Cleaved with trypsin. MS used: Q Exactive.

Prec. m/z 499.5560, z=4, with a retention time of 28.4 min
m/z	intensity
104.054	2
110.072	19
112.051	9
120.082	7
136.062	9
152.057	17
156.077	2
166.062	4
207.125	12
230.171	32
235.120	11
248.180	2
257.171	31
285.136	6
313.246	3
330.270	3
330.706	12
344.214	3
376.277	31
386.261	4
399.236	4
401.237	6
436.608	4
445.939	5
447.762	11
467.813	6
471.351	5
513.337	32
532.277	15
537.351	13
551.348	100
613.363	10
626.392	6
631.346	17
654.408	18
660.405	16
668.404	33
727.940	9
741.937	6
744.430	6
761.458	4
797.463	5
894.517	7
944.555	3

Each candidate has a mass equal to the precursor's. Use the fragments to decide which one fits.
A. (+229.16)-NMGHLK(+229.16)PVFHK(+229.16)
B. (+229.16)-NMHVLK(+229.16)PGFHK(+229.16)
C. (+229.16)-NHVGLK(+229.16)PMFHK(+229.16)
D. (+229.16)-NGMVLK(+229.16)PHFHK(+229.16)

(+229.16)-NGMVLK(+229.16)PHFHK(+229.16), choice D.

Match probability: 99%
Ion assignments: 104.054 Imm-M, 110.072 Imm-H, 120.082 Imm-F, 207.125 int PH-CO, 230.171 whole tag, 235.120 int PH, 257.171 y2++, 285.136 int HF, 330.706 y3++, 344.214 b1, 376.277 y1, 399.236 y4++, 401.237 b2, 445.939 b8+++, 447.762 y5++, 471.351 int LK(+229.16), 513.337 y2, 532.277 b3, 551.348 b6++, 626.392 y6++, 631.346 b4, 660.405 y3, 668.404 b8++, 741.937 b9++, 744.430 b5, 797.463 y4, 894.517 y5